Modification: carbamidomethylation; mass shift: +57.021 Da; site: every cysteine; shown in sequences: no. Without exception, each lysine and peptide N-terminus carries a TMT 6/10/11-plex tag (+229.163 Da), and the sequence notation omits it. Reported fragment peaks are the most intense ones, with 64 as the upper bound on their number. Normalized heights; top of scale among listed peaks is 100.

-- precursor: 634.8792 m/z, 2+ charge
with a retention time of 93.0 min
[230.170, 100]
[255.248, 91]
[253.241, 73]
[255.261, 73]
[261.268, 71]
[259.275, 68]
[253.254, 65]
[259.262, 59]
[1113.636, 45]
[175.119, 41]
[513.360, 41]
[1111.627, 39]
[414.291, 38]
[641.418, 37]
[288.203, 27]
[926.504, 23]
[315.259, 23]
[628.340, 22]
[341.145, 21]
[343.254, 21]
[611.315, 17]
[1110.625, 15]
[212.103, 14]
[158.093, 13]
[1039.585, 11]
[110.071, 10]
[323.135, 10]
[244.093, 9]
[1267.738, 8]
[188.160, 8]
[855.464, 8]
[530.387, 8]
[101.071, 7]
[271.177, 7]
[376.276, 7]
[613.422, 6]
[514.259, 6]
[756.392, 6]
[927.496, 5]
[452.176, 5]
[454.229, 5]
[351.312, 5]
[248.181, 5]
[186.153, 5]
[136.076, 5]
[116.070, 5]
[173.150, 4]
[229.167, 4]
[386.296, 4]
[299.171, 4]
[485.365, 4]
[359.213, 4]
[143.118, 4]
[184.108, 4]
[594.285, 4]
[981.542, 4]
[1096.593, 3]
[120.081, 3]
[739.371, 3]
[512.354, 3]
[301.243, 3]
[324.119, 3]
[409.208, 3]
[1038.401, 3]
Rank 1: IAVQPNELR (0.99)
Calculated mass: 1267.7451 Da
Precursor mass error: -1.0 ppm
Share of listed intensity explained: 39%
Bond coverage: 6 of 8
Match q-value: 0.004
Source protein: Acyl-coenzyme A oxidase (MGAL_10B014494, A0A8B6F498)
Location: 43-51
Precursor neutral mass: 1267.744 Da
Specificity: one end was not made by the enzyme
Ions assigned:
m/z 101.071: imm(Q)
m/z 158.093: y1-NH3
m/z 175.119: y1
m/z 230.170: intact tag
m/z 271.177: y2-NH3
m/z 288.203: y2
m/z 299.171: int. AVQ
m/z 315.259: a1
m/z 323.135: int. PNE-H2O
m/z 341.145: int. PNE
m/z 343.254: b1
m/z 386.296: a2
m/z 414.291: b2
m/z 454.229: int. PNEL
m/z 485.365: a3
m/z 513.360: b3
m/z 514.259: y4-NH3
m/z 611.315: y5-NH3
m/z 613.422: a4
m/z 628.340: y5
m/z 641.418: b4
m/z 739.371: y6-NH3
m/z 756.392: y6
m/z 855.464: y7
m/z 926.504: y8

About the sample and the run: The sample was obtained from Mytilus galloprovincialis. The study tests how two cryoprotectants, dimethyl sulfoxide and ethylene glycol, affect Mediterranean mussel oocytes, either alone with flash freezing or followed by monitored slow freezing, against seawater controls. Oocytes from four females were split into five treatments. The 20 samples were TMT-labelled and pooled, so each run holds a mix of conditions. Recorded for this sample: material: oocytes; multiplexed conditions: seawater control, DMSO 1.5 M, ethylene glycol 1.5 M, each cryoprotectant with flash freezing or monitored slow freezing; fraction: 5. Protease: trypsin. The measurements were made on LTQ Orbitrap Elite.